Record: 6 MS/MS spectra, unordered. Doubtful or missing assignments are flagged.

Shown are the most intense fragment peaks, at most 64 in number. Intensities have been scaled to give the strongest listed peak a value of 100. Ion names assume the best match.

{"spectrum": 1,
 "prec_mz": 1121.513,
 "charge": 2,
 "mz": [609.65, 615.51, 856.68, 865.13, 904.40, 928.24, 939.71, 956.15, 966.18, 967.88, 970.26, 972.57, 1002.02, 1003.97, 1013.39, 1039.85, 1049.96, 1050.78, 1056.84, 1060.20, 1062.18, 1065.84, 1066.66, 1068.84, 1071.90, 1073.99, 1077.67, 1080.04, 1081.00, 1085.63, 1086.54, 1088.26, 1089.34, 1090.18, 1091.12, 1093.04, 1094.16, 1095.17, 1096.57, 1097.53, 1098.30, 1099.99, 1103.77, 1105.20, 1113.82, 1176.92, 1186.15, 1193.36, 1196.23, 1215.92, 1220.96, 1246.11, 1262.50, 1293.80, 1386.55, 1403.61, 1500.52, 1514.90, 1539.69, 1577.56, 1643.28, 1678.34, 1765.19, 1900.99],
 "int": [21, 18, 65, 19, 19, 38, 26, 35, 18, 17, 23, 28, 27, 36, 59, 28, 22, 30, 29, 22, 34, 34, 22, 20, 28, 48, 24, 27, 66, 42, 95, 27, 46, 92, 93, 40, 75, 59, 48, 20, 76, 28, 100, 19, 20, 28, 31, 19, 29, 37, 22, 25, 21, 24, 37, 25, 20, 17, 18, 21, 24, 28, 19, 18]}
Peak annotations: nothing assigned
Putative peptide: unidentified
Neutral mass: 2241.011 Da

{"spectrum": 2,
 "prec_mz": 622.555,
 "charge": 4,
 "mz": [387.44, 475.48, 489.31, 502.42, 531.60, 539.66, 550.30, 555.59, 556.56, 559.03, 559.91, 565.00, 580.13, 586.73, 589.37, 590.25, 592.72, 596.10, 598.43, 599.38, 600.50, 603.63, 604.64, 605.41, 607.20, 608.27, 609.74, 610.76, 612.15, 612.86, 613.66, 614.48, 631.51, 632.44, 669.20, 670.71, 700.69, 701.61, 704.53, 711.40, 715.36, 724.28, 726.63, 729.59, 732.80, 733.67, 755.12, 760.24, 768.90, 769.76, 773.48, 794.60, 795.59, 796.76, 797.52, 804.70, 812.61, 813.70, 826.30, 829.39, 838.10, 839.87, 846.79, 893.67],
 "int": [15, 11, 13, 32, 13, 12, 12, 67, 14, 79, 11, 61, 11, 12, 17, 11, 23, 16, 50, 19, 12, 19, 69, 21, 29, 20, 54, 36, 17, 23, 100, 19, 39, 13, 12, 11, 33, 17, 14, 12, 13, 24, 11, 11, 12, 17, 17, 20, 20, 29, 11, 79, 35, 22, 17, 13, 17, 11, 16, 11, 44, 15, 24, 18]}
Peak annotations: 387.44 -> y(3) +LVR, 502.42 -> y(4) +D, 631.51 -> y(5) +E, 794.60 -> y(6) +Y, 893.67 -> y(7) +V, 704.53 -> y(11)++, 559.03 -> y(13)+++ +HE, 598.43 -> b(5), 711.40 -> b(6) +L, 812.61 -> b(7) +T, 475.48 -> b(8)++ +H, 604.64 -> b(10)++ +EE, 846.79 -> b(14)++, 565.00 -> b(14)+++, 700.69 -> b(17)+++ +YED, 599.38 -> b(5) isotope, 632.44 -> y(5) isotope, 795.59 -> y(6) isotope, 813.70 -> b(7) isotope
Putative peptide: NDRPDLTHEEKEQVYEDLVR isolated at M+2
Posterior probability: 99%
Intensity explained: 40% | Neutral mass: 2486.191 Da (M+2 peak)

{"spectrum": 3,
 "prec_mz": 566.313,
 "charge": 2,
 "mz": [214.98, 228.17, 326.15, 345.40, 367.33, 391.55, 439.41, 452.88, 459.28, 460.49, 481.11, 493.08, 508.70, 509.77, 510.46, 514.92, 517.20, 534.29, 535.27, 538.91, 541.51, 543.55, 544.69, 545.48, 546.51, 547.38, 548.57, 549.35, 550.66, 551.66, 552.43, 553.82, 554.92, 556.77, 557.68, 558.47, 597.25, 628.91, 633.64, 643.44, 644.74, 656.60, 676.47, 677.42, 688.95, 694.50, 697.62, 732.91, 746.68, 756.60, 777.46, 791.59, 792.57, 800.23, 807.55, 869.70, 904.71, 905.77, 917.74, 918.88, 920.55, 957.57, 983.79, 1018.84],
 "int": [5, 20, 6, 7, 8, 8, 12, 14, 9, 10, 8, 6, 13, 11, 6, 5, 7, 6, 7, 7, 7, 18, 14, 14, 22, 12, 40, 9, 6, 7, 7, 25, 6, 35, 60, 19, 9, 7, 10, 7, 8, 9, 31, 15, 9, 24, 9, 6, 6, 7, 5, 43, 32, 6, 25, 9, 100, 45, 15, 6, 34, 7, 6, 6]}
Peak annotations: 345.40 -> y(3) +VAR, 676.47 -> y(5) +LW[Dioxidation], 791.59 -> y(6) +D, 904.71 -> y(7) +L, 452.88 -> y(7)++, 228.17 -> b(2) +LN, 957.57 -> b(8), 439.41 -> b(4)-NH3, 552.43 -> b(5)-NH3, 541.51 -> a(5), 557.68 -> parent-H2O++, 677.42 -> y(5) isotope, 905.77 -> y(7) isotope
Putative peptide: LNLDLW[Dioxidation]VAR
Posterior probability: 90%
Intensity explained: 38% | Neutral mass: 1130.611 Da

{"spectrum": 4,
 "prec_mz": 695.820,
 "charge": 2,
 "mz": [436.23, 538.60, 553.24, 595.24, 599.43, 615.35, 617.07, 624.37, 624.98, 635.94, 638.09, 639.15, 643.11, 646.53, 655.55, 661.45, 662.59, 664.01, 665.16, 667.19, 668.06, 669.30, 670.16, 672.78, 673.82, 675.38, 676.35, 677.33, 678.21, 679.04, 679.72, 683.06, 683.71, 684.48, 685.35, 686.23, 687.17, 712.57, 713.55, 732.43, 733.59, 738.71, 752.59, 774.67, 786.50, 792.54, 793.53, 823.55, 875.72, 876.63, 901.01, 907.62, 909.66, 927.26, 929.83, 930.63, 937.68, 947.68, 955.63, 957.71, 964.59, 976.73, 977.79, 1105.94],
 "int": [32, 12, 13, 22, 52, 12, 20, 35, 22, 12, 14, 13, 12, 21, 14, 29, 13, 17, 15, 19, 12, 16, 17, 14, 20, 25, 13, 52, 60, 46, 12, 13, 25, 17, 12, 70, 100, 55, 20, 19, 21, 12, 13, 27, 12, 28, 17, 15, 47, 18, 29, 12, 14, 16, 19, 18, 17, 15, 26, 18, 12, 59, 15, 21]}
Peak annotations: 436.23 -> y(3) +NM[Oxidation]R, 599.43 -> y(4) +Y, 712.57 -> y(5) +L, 875.72 -> y(6) +Y, 976.73 -> y(7) +T, 792.54 -> b(7), 955.63 -> b(8) +Y, 661.45 -> b(6)-H2O, 937.68 -> b(8)-H2O, 687.17 -> parent-H2O++, 662.59 -> b(6)-H2O isotope, 713.55 -> y(5) isotope, 793.53 -> b(7) isotope, 876.63 -> y(6) isotope, 977.79 -> y(7) isotope
Putative peptide: N[Deamidated]GLETYLYNM[Oxidation]R
Posterior probability: 98%
Intensity explained: 35% | Neutral mass: 1389.625 Da

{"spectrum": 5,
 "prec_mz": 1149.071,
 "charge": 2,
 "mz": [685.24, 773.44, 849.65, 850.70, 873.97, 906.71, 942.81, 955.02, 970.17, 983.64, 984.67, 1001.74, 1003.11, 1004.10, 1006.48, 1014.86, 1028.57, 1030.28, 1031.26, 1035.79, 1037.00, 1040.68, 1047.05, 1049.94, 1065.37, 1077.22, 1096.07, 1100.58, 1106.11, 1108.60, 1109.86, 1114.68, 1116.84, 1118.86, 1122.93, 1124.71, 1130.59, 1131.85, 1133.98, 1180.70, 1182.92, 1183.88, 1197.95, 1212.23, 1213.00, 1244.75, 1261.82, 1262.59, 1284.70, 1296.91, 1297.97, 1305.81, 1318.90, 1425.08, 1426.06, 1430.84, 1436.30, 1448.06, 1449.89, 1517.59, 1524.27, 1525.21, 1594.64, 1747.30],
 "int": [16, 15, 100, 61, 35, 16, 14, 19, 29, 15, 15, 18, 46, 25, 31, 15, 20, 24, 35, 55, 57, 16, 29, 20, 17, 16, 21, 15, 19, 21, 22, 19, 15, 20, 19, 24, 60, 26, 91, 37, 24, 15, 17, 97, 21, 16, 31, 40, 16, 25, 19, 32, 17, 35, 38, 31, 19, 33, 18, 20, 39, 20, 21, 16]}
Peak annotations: 849.65 -> y(7), 1035.79 -> y(9) +GE, 1182.92 -> y(10) +F, 1296.91 -> y(11) +N, 1425.08 -> y(12) +Q, 1524.27 -> y(13) +V, 1006.48 -> y(17)++, 773.44 -> b(7), 1114.68 -> b(10) +VQN, 1261.82 -> b(11) +F, 1318.90 -> b(12) +G, 1448.06 -> b(13) +E, 983.64 -> b(9)-NH3, 1244.75 -> b(11)-NH3, 850.70 -> y(7) isotope, 1183.88 -> y(10) isotope, 1297.97 -> y(11) isotope, 1426.06 -> y(12) isotope, 1525.21 -> y(13) isotope
Putative peptide: DAVQNNMVQNFGEPFFLAVR isolated at M+1
Posterior probability: 55%
Neutral mass: 2296.127 Da (M+1 peak)

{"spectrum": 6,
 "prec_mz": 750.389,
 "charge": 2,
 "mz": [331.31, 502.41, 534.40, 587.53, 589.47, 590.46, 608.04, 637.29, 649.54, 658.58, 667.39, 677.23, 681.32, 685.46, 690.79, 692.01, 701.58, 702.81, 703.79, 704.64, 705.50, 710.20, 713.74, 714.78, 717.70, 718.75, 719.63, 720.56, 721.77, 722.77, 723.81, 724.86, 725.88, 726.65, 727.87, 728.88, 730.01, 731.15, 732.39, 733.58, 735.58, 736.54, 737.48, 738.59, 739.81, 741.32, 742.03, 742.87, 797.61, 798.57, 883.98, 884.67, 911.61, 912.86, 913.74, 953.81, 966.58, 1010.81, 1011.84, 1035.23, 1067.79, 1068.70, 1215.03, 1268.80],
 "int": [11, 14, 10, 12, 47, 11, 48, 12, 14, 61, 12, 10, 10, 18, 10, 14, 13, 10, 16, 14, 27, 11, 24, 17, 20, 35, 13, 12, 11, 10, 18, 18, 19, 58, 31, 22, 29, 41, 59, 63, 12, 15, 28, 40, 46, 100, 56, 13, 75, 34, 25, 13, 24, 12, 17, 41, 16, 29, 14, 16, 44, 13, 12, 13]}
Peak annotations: 331.31 -> y(3) +VGR, 502.41 -> y(5) +GN, 589.47 -> y(6) +S, 726.65 -> y(7) +H, 797.61 -> y(8) +A, 953.81 -> y(10) +GV, 1010.81 -> y(11) +G, 1067.79 -> y(12) +G, 1215.03 -> y(13) +F, 608.04 -> y(13)++, 658.58 -> y(14)++ +T, 703.79 -> b(8), 911.61 -> b(10) +AH, 1268.80 -> b(14), 685.46 -> b(8)-H2O, 741.32 -> parent-H2O++, 590.46 -> y(6) isotope, 798.57 -> y(8) isotope, 1011.84 -> y(11) isotope, 1068.70 -> y(12) isotope
Putative peptide: ALTFGGGVAHSGNVGR
Posterior probability: 99%
Intensity explained: 42% | Neutral mass: 1498.763 Da

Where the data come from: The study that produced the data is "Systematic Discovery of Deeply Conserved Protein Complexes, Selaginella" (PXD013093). Organism(s): Selaginella moellendorffii. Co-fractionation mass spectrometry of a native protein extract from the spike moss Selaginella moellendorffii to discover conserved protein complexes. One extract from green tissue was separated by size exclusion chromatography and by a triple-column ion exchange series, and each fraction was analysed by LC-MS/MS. Proteins were digested with trypsin. Acquired on Orbitrap Fusion Lumos. MS2 resolution: low (0.5 m/z tolerance).